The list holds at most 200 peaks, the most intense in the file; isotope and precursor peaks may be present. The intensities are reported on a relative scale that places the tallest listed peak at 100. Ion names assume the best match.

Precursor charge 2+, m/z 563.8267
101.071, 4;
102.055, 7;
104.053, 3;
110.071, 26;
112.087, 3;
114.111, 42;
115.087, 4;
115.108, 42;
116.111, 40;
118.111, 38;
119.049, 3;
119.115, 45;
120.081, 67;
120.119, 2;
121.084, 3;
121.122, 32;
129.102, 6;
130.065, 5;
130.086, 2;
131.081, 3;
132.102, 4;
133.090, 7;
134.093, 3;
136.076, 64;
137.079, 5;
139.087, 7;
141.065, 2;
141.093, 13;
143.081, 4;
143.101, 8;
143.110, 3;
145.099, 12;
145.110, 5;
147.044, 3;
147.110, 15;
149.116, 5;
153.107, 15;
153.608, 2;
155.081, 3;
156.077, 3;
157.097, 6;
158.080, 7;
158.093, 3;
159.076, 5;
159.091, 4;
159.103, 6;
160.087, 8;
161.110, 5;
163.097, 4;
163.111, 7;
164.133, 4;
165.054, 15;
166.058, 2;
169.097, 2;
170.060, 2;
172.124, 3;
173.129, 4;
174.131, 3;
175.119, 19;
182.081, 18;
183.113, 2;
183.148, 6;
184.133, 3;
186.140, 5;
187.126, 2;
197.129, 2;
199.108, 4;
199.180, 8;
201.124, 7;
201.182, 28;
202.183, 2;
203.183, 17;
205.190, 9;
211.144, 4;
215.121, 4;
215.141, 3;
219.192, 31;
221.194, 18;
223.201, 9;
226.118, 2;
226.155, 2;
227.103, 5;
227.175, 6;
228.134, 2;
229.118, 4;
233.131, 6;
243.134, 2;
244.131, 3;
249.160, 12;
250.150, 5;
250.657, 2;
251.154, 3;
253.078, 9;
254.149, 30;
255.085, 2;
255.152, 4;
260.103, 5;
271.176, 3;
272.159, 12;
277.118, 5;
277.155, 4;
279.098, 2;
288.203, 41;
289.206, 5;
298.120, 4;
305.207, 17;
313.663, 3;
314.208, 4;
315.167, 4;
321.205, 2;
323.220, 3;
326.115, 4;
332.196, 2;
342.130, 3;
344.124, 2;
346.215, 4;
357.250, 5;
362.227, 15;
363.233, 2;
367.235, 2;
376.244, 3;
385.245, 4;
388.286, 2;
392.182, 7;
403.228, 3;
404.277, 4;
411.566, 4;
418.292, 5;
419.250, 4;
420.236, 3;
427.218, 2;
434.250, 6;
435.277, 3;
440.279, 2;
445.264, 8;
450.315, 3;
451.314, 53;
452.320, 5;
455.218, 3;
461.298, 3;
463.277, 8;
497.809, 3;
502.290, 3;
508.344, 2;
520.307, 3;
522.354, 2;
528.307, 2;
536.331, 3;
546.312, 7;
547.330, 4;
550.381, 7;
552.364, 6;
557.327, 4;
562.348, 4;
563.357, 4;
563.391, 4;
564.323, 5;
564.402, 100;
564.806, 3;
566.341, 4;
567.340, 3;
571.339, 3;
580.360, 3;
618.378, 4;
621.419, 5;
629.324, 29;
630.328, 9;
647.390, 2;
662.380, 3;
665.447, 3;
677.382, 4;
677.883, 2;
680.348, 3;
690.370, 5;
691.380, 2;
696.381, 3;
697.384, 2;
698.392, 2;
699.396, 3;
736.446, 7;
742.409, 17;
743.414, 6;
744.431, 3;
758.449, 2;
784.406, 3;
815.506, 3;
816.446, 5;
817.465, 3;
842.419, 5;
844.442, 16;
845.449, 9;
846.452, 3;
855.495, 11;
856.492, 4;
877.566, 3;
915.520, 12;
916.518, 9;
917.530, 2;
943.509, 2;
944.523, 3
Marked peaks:
102.055: E immonium
112.087: R-NH3 immonium
114.111: reporter ion
115.108: reporter ion
116.111: reporter ion
118.111: reporter ion
119.115: reporter ion
120.119: reporter ion
121.122: reporter ion
131.081: a2
141.065: b2-H2O
158.093: y1-NH3
159.076: b2
175.119: y1
254.149: b3-H2O
255.152: b3-H2O isotope
271.176: y2-NH3
272.159: b3
288.203: y2
289.206: y2 isotope
315.167: y5^2
357.250: a4
367.235: b4-H2O
385.245: b4
403.228: y3
419.250: y7-H2O^2
528.307: y9^2
629.324: y5
630.328: y5 isotope
742.409: y6
743.414: y6 isotope
855.495: y7
856.492: y7 isotope
What it could be:
* ASLILPEDIR | secure
Modifications: none
Theoretical neutral mass: 1125.6394 Da
Share of listed intensity explained: 29%
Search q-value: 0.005
Protein: Uncharacterized protein (C7M84_006261, A0A423TFQ5)
Neutral mass: 1125.639 Da
Residues the ladder does not order: P6-E7

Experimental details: Sample origin: Penaeus vannamei. Sample conditions: material: hepatopancreas; treatment: white spot syndrome virus infection; time: 12 h post infection. The peptides come from proteins digested with trypsin. The experiment used Q Exactive HF as its mass spectrometer.